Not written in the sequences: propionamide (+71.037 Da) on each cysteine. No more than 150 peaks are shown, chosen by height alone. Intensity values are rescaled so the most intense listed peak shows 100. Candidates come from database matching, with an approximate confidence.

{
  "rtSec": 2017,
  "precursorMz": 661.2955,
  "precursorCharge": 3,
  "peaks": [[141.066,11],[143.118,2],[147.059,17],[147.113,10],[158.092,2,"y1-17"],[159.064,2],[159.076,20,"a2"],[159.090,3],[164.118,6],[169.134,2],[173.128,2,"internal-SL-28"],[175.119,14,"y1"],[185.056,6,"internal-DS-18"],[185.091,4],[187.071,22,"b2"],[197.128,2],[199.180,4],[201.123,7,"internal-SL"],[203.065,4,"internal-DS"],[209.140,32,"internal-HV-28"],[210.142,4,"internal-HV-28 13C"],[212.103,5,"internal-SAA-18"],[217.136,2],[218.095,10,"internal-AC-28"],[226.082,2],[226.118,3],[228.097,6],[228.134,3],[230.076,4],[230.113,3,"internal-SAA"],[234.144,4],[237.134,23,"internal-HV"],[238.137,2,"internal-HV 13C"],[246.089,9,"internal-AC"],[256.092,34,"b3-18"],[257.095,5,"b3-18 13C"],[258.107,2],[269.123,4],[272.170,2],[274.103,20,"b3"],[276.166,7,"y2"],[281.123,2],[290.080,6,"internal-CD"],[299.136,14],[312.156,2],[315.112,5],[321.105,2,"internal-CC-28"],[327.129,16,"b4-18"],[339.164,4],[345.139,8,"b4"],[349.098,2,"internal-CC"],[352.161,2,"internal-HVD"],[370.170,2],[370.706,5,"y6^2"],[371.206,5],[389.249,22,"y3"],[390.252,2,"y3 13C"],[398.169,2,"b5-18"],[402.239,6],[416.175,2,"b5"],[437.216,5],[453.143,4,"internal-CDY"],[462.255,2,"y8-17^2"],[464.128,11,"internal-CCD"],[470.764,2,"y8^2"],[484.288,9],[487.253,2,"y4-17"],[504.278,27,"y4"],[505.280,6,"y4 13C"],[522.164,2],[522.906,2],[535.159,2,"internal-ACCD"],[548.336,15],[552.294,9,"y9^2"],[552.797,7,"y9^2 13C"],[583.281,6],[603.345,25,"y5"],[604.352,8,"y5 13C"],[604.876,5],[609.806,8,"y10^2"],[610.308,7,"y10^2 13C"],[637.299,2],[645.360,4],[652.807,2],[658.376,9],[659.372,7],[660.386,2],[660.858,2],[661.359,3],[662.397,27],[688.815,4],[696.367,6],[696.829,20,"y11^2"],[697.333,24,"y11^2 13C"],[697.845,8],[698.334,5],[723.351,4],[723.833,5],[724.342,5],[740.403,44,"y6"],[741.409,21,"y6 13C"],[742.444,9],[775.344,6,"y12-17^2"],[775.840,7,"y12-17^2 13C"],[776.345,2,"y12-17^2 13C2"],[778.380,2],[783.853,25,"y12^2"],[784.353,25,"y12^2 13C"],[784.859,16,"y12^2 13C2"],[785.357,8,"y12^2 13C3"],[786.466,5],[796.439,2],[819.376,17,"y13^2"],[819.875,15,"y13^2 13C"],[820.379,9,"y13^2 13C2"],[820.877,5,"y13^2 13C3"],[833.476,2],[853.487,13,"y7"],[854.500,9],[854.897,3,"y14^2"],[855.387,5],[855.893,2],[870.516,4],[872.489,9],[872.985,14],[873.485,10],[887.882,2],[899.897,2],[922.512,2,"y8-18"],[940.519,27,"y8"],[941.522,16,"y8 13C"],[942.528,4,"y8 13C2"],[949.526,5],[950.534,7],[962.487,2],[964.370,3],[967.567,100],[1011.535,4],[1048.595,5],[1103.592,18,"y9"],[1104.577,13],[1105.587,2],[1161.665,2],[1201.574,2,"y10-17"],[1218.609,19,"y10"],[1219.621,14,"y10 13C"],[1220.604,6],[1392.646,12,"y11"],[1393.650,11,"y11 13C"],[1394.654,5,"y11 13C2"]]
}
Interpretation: ADSAACCDYSLHVDITR
Match confidence: very high, 99%
Modifications: only the fixed ones; Formula: C81H128N24O30S2; Precursor error: -1.2 ppm; Explained intensity: 62%; From protein: Dihydropyrimidinase-related protein 4 (DPYSL4, O14531); Observed mass: 1980.865 Da; Order taken from the database: A1-D2

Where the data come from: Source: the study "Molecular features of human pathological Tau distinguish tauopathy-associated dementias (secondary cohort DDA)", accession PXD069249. The sample is from Homo sapiens. Experimental condition: material: brain tissue, Brodmann area 39; extract: sarkosyl-insoluble fraction; clinical group: progressive supranuclear palsy. Protein digestion was performed with trypsin. The spectra come from Q Exactive HF, and fragmentation was by HCD.